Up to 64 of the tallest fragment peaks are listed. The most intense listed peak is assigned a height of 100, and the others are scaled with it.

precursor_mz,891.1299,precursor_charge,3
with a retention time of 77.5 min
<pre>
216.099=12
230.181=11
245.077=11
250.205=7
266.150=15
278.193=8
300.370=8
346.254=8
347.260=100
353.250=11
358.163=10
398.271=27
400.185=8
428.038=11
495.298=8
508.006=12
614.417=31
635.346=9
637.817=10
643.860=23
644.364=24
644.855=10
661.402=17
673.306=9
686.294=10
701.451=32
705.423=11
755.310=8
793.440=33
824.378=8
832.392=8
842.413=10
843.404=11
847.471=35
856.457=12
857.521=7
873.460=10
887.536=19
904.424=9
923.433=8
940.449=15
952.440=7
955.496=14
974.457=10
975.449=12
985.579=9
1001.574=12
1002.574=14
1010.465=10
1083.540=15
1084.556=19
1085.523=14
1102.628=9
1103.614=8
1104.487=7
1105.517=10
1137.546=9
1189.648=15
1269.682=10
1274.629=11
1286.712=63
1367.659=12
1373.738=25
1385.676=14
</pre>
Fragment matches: y2 +VK(+4) 250.205 | y3 +P 347.260 | y6 +PAV 614.417 | y7 +S 701.451 | y8 +W 887.536 | y9 +N 1001.574 | y10 +T 1102.628 | y11 +S 1189.648 | y12 +P 1286.712 | y12++ 643.860 | y13 +S 1373.738 | y21++ 1137.546 | b2 +K(+4)P 230.181 | b4 +PA 398.271 | b9 955.496 | b10 +Q 1083.540 | b13 +SQS 1385.676 | y12-NH3 1269.682 | y12-NH3++ 635.346 | b7-H3PO4 661.402 | b9-H3PO4 857.521 | b10-H3PO4 985.579 | b13-H2O 1367.659 | b13-H3PO4++ 644.364 | internal-QS 216.099 | internal-PPA 266.150 | internal-SQSP 400.185 | internal-PPS(ph)PVQ 686.294 | y9 isotope 1002.574
Best match: K(+4)PPAPPS(ph)PVQSQSPSTNWSPAVPVK(+4)
Certainty: 99%
Competing matches: none in contention
Mods: a SILAC label on K1, phosphorylation on S7 and a SILAC label on K25 | Molecular formula: C117H176[2H]8N31O38P | Calculated mass: 2670.3658 Da | Mass error: +0.8 ppm | Share of listed intensity explained: 59% | Cleavages seen: 14 of 24 | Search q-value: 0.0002 | Protein: Serine/arginine repetitive matrix protein 1 (SRRM1, Q8IYB3) | Residues: 763-787 | Measured neutral mass: 2670.368 Da | Order not shown by the fragments: K1-P2, P3-A4, P5-V9, S11-Q12, P20-V22, V24-K25

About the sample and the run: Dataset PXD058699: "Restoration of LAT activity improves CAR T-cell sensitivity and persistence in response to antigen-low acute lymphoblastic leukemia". The sample was taken from Homo sapiens. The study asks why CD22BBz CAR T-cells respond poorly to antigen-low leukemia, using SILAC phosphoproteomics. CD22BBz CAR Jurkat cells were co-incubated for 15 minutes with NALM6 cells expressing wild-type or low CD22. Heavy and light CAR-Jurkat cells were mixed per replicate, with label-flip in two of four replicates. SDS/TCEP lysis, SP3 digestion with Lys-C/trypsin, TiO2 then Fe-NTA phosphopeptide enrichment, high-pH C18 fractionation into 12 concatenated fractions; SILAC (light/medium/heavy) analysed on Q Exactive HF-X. Experimental condition: strain: Jurkat (CD22BBz CAR clone) co-incubated with NALM6; material: cells; time: 15 min co-incubation; extract: phosphopeptides (TiO2 and Fe-NTA enrichment); fraction: high pH fraction 11. Digestion was done with trypsin. The mass spectrometer used was Q Exactive HF-X, with HCD as the fragmentation method.